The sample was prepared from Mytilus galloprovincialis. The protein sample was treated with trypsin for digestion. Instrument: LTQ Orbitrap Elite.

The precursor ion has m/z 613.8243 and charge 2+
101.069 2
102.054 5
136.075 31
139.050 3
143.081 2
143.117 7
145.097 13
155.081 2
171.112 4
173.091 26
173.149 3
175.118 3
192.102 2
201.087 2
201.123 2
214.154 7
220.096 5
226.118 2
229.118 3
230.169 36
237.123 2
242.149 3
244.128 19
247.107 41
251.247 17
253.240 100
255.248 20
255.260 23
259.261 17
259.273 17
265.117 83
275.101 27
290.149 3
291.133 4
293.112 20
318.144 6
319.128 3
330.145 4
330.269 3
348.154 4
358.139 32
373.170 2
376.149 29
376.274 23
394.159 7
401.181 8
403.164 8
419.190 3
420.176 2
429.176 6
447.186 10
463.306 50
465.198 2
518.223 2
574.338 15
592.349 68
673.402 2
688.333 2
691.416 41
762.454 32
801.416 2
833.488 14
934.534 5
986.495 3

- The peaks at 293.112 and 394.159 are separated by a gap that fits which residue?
  A difference of 101.047 is observed; it matches threonine (T), residue mass 101.048.

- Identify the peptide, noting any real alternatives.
  #1 EYTAAVESK[+229.1629] (firm)

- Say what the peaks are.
  265.117	a2
592.349	y3
463.306	y2
691.416	y4
230.169	cleaved tag
762.454	y5
136.075	Imm-Y
376.149	b3-H2O
275.101	b2-H2O
173.091	int TA
376.274	y1
293.112	b2
244.128	int TAA
574.338	y3-H2O
833.488	y6
145.097	int TA-CO
447.186	b4-H2O
143.117	int AV-CO
394.159	b3
102.054	a1
934.534	y7
171.112	int AV
242.149	int AAV
229.118	int VE
226.118	int TAA-H2O
143.081	int AA
155.081	int TA-H2O
201.123	int VE-CO
518.223	b5-H2O
465.198	b4
673.402	y4-H2O

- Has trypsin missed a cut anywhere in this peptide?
  No site was missed.